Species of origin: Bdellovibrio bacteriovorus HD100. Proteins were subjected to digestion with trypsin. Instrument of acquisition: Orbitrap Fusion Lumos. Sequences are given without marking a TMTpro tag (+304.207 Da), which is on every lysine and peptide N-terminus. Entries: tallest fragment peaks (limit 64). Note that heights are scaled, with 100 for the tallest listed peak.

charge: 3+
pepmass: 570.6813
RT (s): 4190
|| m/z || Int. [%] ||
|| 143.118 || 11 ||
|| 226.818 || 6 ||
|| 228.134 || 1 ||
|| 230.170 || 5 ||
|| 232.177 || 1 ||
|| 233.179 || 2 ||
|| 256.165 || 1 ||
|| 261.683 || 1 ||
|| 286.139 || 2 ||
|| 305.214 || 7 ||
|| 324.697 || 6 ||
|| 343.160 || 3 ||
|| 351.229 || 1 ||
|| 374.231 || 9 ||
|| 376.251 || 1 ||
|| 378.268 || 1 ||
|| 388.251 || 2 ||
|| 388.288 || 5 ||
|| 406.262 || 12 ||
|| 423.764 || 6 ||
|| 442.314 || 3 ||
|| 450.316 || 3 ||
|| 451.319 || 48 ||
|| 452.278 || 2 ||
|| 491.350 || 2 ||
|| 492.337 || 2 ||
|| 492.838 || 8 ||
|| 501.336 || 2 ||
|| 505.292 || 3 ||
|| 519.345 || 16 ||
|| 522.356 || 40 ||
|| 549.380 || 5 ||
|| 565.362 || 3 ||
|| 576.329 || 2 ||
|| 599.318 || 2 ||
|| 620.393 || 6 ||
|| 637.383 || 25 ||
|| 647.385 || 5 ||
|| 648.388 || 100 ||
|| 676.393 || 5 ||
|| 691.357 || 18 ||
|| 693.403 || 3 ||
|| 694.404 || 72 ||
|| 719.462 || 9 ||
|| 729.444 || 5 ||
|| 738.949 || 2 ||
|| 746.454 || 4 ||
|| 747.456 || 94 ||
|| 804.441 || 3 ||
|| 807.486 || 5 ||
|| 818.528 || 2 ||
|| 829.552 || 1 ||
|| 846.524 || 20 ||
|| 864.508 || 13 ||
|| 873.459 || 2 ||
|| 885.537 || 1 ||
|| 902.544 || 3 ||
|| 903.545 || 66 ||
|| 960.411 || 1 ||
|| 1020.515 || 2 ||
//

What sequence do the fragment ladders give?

The precursor is at m/z 570.6813, its charge is 3+, and its neutral mass is 1709.022 Da.

y ladder from the C-terminus, baseline water + proton = 19.018:
y1 451.319: +432.301 = K(+304.21)
y2 522.356: +71.037 = A
y3 637.383: +115.027 = D
y4 694.404: +57.021 = G
y5 807.486: +113.082 = L/I
y6 864.508: +57.022 = G
MH+ exceeds the last y ion by 845.52, corresponding to residues left unassigned

The b series is read from the N-terminus and starts from a proton (1.007):
b1 406.262: +405.255 = T with the terminal +304.21
b2 519.345: +113.083 = L/I
b3 648.388: +129.043 = E
b4 747.456: +99.068 = V
b5 846.524: +99.068 = V
b6 903.545: +57.021 = G

The matching peptide is TIEVVGIGDAK; 1709.022 Da is its calculated mass. Telling L from I takes more than these masses.

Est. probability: 0.99
Interpreted peaks: int. GIG 228.134 | int. VVG 256.165 | y2++ 261.683 | int. IGD 286.139 | tag ion 305.214 | int. GIGD 343.160 | a1 378.268 | b1 406.262 | y1 451.319 | a2 491.350 | b2-H2O 501.336 | b2 519.345 | y2 522.356 | a3 620.393 | y3 637.383 | b3 648.388 | y4-H2O 676.393 | y4 694.404 | a4 719.462 | b4-H2O 729.444 | b4 747.456 | y5 807.486 | a5 818.528 | b5 846.524 | y6 864.508 | b6-H2O 885.537 | b6 903.545